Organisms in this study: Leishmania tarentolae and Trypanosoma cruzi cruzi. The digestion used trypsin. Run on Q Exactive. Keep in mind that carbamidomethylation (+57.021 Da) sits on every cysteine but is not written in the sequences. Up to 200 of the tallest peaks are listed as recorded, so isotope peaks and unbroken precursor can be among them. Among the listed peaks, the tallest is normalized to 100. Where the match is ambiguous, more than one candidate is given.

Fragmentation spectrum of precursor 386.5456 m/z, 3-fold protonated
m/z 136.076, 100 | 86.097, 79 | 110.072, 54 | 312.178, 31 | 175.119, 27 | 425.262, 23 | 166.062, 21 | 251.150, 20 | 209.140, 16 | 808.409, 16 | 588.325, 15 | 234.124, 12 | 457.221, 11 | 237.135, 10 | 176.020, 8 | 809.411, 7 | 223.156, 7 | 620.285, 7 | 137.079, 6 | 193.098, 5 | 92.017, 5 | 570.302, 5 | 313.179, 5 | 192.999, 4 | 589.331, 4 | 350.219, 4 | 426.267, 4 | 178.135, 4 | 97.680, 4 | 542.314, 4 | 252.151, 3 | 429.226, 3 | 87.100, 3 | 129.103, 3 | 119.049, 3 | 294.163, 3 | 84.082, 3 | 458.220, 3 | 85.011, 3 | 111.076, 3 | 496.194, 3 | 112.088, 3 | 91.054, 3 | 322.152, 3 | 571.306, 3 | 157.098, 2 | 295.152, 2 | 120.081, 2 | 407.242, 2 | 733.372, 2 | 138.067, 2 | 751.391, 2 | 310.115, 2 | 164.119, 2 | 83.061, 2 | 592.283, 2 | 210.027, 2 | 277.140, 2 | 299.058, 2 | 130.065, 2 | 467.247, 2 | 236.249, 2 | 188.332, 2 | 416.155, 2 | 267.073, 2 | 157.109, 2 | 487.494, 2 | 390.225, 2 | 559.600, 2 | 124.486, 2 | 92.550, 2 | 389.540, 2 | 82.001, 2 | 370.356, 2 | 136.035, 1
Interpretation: IHVGYYLHR (0.99)
PTMs: none
Molecular formula: C55H80N16O12
Theoretical neutral mass: 1156.6142 Da
Bond coverage: 7 of 8
Protein: Large ribosomal subunit protein mL46 N-terminal domain-containing protein (LtaPh_0600300, A0A640KA56)
Neutral mass: 1156.615 Da
Stretches of unproven order: I1-H2
Peak labels: y1 175.119, y2 312.178, y3 425.262, y4 588.325, y5 751.391, y6 808.409, b2 251.150, b3 350.219, b4 407.242, b5 570.302, b6 733.372, y1-18 157.109, y2-17 295.152, a2 223.156, internal-VG-28 129.103, internal-VG 157.098, internal-HV-28 209.140, internal-HV 237.135, internal-HVGY 457.221, Imm-L/I 86.097, Imm-H 110.072, Imm-R-17 112.088, Imm-Y 136.076, Imm-L/I isotope 87.100, Imm-H isotope 111.076, Imm-Y isotope 137.079, b2 isotope 252.151, y2 isotope 313.179, y3 isotope 426.267, internal-HVGY isotope 458.220, b5 isotope 571.306, y4 isotope 589.331, y6 isotope 809.411